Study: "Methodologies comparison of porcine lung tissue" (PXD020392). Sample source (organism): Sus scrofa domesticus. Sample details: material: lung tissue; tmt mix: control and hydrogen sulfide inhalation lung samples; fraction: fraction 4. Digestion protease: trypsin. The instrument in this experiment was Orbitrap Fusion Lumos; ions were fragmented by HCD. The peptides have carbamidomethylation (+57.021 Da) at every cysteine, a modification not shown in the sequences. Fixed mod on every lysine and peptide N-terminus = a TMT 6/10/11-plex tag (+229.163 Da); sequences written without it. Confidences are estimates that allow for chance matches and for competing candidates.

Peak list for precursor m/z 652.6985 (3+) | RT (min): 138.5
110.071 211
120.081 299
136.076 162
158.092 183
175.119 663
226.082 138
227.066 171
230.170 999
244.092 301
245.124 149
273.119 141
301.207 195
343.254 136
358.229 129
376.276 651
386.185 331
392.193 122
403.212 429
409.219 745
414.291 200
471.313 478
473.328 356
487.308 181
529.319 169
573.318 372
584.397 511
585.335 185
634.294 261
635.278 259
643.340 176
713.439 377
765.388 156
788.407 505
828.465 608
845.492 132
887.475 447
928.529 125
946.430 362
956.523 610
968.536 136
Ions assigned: 175.119 [y1]; 403.212 [y3]; 573.318 [y5]; 788.407 [y7]; 887.475 [y8]; 301.207 [b1]; 414.291 [b2]; 471.313 [b3]; 584.397 [b4]; 713.439 [b5]; 828.465 [b6]; 956.523 [b7]; 158.092 [y1-NH3]; 386.185 [y3-NH3]; 928.529 [a7]; 244.092 [internal DQ]; 273.119 [internal SQG]; 230.170 [whole tag]
Top candidate: AIGLEDQIVSQGIPMR
Probability: 0.99
Precursor error: +1.2 ppm
Intensity explained: 59%
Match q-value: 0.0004
Neutral mass: 1955.074 Da
Order taken from the database: S10-Q11, G12-I13, P14-M15